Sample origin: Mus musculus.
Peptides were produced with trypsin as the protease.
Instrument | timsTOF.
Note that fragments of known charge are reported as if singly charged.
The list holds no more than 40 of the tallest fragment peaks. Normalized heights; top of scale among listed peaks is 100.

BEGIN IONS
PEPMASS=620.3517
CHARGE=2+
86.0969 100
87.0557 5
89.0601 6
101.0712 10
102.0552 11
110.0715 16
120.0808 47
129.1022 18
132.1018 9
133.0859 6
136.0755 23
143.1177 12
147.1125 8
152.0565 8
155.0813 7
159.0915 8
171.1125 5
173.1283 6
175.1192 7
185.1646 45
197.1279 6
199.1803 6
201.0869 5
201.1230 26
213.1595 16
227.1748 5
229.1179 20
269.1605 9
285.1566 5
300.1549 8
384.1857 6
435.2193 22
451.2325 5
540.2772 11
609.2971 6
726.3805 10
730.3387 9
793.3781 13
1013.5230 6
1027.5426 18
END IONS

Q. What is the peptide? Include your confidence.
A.
1. VISTLSVGVDHL (confident)

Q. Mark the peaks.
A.
86.0969  imm L/I
185.1646  a2
201.1230  internal IS
1027.5426  y10
213.1595  b2
110.0715  imm H
540.2772  y5
726.3805  y7
132.1018  y1
269.1605  y2
384.1857  y3
173.1283  internal IS-CO

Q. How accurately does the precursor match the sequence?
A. Theory gives m/z 620.3508; the error is then +1.4 ppm.